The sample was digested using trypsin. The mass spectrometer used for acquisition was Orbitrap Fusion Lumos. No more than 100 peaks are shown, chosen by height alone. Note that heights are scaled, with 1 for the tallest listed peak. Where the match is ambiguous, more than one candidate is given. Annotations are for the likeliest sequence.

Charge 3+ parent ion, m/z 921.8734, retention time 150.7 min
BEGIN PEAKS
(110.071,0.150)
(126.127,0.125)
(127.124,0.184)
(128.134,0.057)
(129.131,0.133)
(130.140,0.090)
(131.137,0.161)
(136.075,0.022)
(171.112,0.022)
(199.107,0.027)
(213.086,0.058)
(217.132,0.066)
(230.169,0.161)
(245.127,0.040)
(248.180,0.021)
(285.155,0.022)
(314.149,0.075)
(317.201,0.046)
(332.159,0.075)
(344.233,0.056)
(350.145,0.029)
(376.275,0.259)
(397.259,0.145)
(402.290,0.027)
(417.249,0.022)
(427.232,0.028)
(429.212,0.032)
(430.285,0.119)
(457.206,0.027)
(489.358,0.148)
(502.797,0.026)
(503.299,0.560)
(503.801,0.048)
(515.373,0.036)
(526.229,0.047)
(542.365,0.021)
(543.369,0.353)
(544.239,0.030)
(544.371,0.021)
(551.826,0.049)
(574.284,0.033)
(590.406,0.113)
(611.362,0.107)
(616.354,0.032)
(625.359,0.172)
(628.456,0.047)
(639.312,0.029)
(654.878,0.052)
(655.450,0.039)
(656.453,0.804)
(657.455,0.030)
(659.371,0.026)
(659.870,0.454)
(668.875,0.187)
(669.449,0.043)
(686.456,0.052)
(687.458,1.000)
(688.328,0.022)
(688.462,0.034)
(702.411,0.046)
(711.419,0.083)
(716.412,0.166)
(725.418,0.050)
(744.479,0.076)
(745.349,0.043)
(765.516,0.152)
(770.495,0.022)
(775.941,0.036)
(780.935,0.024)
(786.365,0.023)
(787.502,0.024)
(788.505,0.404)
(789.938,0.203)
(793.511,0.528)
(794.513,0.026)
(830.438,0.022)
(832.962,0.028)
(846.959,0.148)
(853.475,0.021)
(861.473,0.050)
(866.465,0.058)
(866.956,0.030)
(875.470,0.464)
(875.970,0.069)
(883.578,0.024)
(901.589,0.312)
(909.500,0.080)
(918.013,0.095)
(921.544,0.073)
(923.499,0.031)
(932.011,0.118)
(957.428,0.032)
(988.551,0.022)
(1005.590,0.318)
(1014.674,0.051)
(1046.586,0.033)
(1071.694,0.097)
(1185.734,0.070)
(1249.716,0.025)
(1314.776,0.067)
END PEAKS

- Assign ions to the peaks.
  687.458 y4
656.453 b4
503.299 b7^2
793.511 b5
875.470 b14^2
659.870 b10-18^2
788.505 y5
543.369 b3
1005.590 b7
901.589 y6
376.275 y1
789.938 b12^2
668.875 b10^2
127.124 reporter ion
625.359 b9^2
716.412 b11-18^2
230.169 cleaved tag
131.137 reporter ion
765.516 a5
110.071 imm(H)
489.358 y2
846.959 b13^2
397.259 b5^2
129.131 reporter ion
126.127 reporter ion
430.285 b2
932.011 b15^2
590.406 y3
1071.694 y8
130.140 reporter ion
314.149 int. PFS-18
332.159 int. PFS
1185.734 y9
875.970 b14^2 isotope
1314.776 y10
217.132 int. PF-28
213.086 int. PD
866.465 b14-18^2
128.134 reporter ion
344.233 y4^2
1014.674 y7
725.418 b11^2
551.826 b8^2
503.801 b7^2 isotope
628.456 a4
317.201 b1
669.449 y4-18
245.127 int. PF
515.373 a3
688.462 y4 isotope
574.284 int. PFSIE
616.354 b9-18^2
923.499 b15-17^2
866.956 b14-17^2
544.239 int. PDPFS
657.455 b4 isotope
350.145 int. HPD
402.290 a2
457.206 int. PDPF
199.107 int. TP
794.513 b5 isotope
1249.716 b9
883.578 y6-18
780.935 b12-18^2
688.328 int. PFSIEN
988.551 b16^2
171.112 int. GL
770.495 y5-18
285.155 int. NGL
544.371 b3 isotope

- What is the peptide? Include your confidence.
  1) [TMT6plex]-SILLHPDPFSIENGLLTPTLK[TMT6plex] - firm

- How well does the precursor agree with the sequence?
  We calculate m/z 921.8735, so the error is -0.2 ppm.

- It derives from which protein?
  Long-chain-fatty-acid--CoA ligase (ACSL5, A0ABI7W132), residues 693 to 713.

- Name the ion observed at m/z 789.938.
  That's b12^2 at m/z 789.938, in other words the first 12 residues (SILLHPDPFSIE), charge 2+.

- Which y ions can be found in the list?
  y1, y2, y3, y4, y5, y6, y7, y8, y9 and y10.